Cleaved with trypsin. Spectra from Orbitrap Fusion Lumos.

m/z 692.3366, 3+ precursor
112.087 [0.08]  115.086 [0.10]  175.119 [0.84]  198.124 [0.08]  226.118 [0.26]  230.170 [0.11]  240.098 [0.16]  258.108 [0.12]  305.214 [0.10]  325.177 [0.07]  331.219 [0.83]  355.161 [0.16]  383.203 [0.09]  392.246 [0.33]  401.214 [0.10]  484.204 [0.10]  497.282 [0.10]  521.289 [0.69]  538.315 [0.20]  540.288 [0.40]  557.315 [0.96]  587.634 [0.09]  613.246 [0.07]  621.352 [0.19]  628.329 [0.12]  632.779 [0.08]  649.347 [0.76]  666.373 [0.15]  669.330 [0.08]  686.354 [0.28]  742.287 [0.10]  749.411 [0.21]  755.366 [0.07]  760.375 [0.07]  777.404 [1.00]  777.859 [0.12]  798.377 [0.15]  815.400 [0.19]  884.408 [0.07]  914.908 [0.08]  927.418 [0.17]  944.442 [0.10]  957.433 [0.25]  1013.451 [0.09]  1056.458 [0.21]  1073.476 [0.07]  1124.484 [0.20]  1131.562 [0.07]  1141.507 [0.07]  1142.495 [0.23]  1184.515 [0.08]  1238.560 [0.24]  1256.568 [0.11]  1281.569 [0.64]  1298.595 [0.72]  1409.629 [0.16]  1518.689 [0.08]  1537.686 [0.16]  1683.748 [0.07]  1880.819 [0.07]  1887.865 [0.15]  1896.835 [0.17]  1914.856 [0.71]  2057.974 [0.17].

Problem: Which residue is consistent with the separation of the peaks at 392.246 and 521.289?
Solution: Measured gap 129.043 versus residue mass 129.043: a match to glutamate (E).

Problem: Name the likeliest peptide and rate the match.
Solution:
1) [TMTpro]-SEQQPQEEEEPERR (very high)

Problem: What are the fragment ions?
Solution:
m/z 175.119: y(1)
m/z 331.219: y(2)
m/z 557.315: y(4)
m/z 686.354: y(5)
m/z 815.400: y(6)
m/z 944.442: y(7)
m/z 1073.476: y(8)
m/z 1298.595: y(10)
m/z 777.859: y(12)++
m/z 1683.748: y(13)
m/z 392.246: b(1)
m/z 521.289: b(2)
m/z 649.347: b(3)
m/z 777.404: b(4)
m/z 1131.562: b(7)
m/z 1518.689: b(10)
m/z 540.288: y(4)-NH3
m/z 669.330: y(5)-NH3
m/z 798.377: y(6)-NH3
m/z 927.418: y(7)-NH3
m/z 1056.458: y(8)-NH3
m/z 1184.515: y(9)-NH3
m/z 1281.569: y(10)-NH3
m/z 1409.629: y(11)-NH3
m/z 1537.686: y(12)-NH3
m/z 760.375: b(4)-NH3
m/z 621.352: a(3)
m/z 749.411: a(4)
m/z 198.124: int(QP-CO)
m/z 226.118: int(QP)
m/z 240.098: int(EQ-H2O)
m/z 258.108: int(EQ)
m/z 355.161: int(PQE)
m/z 383.203: int(PER)
m/z 484.204: int(PQEE)
m/z 613.246: int(PQEEE)
m/z 742.287: int(PQEEEE)
m/z 112.087: immonium R-NH3
m/z 305.214: intact tag

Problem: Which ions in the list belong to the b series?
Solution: b1, b2, b3, b4, b7 and b10.